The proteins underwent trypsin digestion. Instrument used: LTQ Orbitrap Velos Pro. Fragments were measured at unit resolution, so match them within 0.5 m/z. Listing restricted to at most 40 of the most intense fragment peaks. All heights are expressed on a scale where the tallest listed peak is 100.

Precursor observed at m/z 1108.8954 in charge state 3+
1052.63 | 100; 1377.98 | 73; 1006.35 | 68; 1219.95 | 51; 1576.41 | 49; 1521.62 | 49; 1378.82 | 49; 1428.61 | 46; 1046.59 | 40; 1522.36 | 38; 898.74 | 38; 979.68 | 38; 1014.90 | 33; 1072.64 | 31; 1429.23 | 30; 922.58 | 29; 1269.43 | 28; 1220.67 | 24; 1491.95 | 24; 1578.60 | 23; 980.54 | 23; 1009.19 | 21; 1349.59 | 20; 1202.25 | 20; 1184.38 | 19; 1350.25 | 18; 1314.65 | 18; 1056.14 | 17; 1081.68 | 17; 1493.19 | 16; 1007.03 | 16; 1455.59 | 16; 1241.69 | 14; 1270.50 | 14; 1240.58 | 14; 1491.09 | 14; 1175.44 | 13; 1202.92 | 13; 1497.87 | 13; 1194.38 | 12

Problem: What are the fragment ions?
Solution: y10 922.58; y11 +G 979.68; y13 +C[+57.0215]T 1240.58; y15 +EQ 1497.87; y18^2+ +GKL 898.74; y20^2+ +SQ 1006.35; y23^2+ +QEV 1184.38; y24^2+ +A 1219.95; y25^2+ +V 1269.43; y26^2+ +C[+57.0215] 1349.59; y27^2+ +G 1377.98; y28^2+ +T 1428.61; y30^2+ +GE 1521.62; y30^3+ 1014.90; y31^3+ +I 1052.63; b13 1314.65; b23^2+ 1202.25; b29^2+ 1455.59; b30^2+ +A 1491.09; b24-H2O^2+ 1241.69; y11 isotope 980.54

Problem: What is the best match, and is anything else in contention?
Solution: AVIGETGC[+57.0215]VAQEVSQGKLEQC[+57.0215]TGPGPAALAGIR
Probability correct: 99%

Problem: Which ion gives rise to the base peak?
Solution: It is y31^3+ at m/z 1052.63: the last 31 residues (IGETGCVAQEVSQGKLEQCTGPGPAALAGIR), charge 3+.

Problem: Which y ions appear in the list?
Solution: y10, y11, y13, y15, y18, y20, y23, y24, y25, y26, y27, y28, y30 and y31.

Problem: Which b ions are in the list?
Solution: b13, b23, b29 and b30.

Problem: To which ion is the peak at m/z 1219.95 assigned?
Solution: The m/z 1219.95 peak is y24^2+, meaning the last 24 residues (AQEVSQGKLEQCTGPGPAALAGIR), charge 2+.